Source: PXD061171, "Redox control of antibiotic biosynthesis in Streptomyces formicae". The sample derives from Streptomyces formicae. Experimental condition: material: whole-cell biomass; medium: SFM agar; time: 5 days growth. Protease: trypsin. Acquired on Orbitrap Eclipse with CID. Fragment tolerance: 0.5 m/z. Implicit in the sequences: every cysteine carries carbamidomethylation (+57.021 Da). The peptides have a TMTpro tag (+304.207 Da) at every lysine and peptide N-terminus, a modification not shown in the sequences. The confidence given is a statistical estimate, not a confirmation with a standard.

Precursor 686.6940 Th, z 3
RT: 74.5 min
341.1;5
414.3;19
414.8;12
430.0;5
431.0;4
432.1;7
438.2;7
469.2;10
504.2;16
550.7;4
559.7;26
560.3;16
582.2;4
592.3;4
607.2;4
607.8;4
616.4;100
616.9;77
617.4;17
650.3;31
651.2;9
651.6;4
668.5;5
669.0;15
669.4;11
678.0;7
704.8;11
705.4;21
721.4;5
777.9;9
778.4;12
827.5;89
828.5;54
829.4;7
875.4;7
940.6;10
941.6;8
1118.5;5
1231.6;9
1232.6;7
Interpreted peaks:
y4	504.2
y7 +PLI	827.5
y7^2+	414.3
y8 +L	940.6
y10^2+ +DQ	592.3
y13^2+ +PGA	704.8
b3 +ESE	650.3
b6 +PGA	875.4
b6^2+	438.2
b8 +DQ	1118.5
b8^2+	559.7
b9 +L	1231.6
b9^2+	616.4
b11^2+ +PL	721.4
b12^2+ +I	777.9
b8-H2O^2+	550.7
b3 isotope	651.2
y7 isotope	828.5
b9 isotope	1232.6
Suggested sequence: ESEPGADQLPLIEEAR (confidence 90%)
Modifications: only the fixed ones
Formula: C82[13C]7H145N21[15N]2O32
Monoisotopic mass: 2057.0602 Da
Explained intensity: 62%
Bonds covered: 6 of 15
Order taken from the database: E1-E3, P4-A6, D7-Q8, P10-L11, E13-R16